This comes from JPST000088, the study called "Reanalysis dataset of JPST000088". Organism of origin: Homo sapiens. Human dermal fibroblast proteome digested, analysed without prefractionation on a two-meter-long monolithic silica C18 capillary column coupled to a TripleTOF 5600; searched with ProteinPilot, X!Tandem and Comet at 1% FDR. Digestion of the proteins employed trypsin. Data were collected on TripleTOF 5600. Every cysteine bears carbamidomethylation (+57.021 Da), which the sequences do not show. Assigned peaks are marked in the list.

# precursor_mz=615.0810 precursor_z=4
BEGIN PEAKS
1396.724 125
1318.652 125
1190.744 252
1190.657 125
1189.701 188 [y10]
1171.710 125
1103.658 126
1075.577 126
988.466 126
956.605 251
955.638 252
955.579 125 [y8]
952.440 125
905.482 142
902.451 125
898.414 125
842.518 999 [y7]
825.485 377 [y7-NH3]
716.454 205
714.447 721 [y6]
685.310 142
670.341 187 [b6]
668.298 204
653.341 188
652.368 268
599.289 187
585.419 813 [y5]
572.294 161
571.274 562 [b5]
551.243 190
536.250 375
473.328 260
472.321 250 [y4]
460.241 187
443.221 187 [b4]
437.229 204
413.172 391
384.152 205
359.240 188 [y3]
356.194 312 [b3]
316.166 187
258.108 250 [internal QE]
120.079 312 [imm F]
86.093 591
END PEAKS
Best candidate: QNLSQVPEADSVSFLQELLALR
Probability correct: 0.99
Modifications: none; Elemental formula: C108H177N29O36; Error: +1.5 ppm; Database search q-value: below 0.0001; Source protein: E3 ubiquitin-protein ligase TRIM47 (TRIM47, Q96LD4); Protein's organism: Homo sapiens; Stretches of unproven order: Q1-L3, P7-V12, S13-F14, A20-R22